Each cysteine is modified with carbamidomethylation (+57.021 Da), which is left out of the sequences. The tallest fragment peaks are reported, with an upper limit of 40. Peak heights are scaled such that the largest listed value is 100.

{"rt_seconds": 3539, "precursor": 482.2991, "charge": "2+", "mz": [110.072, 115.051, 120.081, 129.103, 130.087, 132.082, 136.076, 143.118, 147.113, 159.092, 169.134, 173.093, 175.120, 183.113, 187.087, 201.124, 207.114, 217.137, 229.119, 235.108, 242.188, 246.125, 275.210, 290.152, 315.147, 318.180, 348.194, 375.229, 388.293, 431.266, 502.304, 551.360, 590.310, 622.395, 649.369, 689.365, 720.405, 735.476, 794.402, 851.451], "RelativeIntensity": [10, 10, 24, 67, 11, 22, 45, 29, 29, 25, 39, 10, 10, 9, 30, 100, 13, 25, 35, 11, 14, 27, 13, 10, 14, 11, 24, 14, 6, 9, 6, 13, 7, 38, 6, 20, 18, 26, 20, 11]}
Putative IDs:
* DLIAYLKK - 99%
Modifications: none
Monoisotopic mass: 962.5801 Da
Precursor mass error: +3.7 ppm
Cleavages seen: 6 of 7
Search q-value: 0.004
Precursor neutral mass: 962.584 Da
Termini: one end was not made by the enzyme
Ions assigned: [(129.103, "y1-H2O+"), (130.087, "y1-NH3+"), (136.076, "immonium Y"), (147.113, "y1+"), (201.124, "a2+"), (229.119, "b2+"), (275.210, "y2+"), (348.194, "internal IAY"), (388.293, "y3+"), (551.360, "y4+"), (622.395, "y5+"), (735.476, "y6+")]

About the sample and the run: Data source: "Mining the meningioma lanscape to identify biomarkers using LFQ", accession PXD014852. The material is from Homo sapiens. Experimental condition: material: brain tumor tissue; clinical group: meningioma. Digestion protease: trypsin. The mass spectrometer used was Q Exactive, with HCD as the fragmentation method.